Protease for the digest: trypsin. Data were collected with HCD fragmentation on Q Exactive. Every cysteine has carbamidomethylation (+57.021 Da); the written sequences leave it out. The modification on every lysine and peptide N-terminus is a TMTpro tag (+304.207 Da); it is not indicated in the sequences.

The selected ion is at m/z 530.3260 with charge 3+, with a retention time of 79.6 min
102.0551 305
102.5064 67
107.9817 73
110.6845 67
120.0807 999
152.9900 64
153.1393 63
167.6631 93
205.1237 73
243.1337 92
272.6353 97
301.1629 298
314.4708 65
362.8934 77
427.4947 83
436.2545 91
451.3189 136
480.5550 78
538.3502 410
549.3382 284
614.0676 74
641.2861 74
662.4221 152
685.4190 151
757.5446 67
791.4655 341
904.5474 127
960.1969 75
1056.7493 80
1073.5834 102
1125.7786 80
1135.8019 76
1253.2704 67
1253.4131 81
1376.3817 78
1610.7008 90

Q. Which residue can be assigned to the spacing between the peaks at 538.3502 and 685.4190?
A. For a gap of 147.0688, the match is phenylalanine (F), with residue mass 147.0684.

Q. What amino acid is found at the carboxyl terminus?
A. Lysine, i.e. K.

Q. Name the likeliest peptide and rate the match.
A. MILELFSK
Reliability: 99%
Next best: none close

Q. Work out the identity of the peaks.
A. 102.0551 is immonium E, 120.0807 is immonium F, 243.1337 is int LE, 436.2545 is b1, 451.3189 is y1, 538.3502 is y2, 549.3382 is b2, 662.4221 is b3, 685.4190 is y3, 791.4655 is b4, 904.5474 is b5

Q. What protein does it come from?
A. Glutathione S-transferase omega-1 (GSTO1, P78417), residues 115 to 122.

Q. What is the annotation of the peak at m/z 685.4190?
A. The peak at m/z 685.4190 is assigned to y3, which represents the last 3 residues (FSK), charge 1+.